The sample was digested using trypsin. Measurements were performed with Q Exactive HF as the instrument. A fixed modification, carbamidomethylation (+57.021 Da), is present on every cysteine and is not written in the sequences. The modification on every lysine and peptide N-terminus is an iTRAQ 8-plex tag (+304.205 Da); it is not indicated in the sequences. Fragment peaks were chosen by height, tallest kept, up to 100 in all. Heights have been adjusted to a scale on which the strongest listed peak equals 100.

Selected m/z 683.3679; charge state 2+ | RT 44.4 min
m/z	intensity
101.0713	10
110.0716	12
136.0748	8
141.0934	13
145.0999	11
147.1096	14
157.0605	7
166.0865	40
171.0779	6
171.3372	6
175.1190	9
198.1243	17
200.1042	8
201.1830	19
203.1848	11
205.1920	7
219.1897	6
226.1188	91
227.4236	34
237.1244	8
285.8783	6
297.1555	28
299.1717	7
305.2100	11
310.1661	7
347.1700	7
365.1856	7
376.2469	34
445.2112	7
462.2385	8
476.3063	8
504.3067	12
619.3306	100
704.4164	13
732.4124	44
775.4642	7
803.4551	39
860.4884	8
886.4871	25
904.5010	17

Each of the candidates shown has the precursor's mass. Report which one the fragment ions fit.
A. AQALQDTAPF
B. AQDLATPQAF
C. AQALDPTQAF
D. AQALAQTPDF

B.

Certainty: almost certain, 99%
Ion assignments: 101.0713 imm Q, 166.0865 y1, 198.1243 int(PQ-CO), 200.1042 int(QA), 226.1188 int(PQ), 237.1244 y2, 297.1555 int(PQA), 305.2100 cleaved tag, 347.1700 y3-H2O, 365.1856 y3, 376.2469 b1, 445.2112 y4-NH3, 462.2385 y4, 476.3063 a2, 504.3067 b2, 619.3306 b3, 732.4124 b4, 775.4642 a5, 803.4551 b5, 886.4871 b6-H2O, 904.5010 b6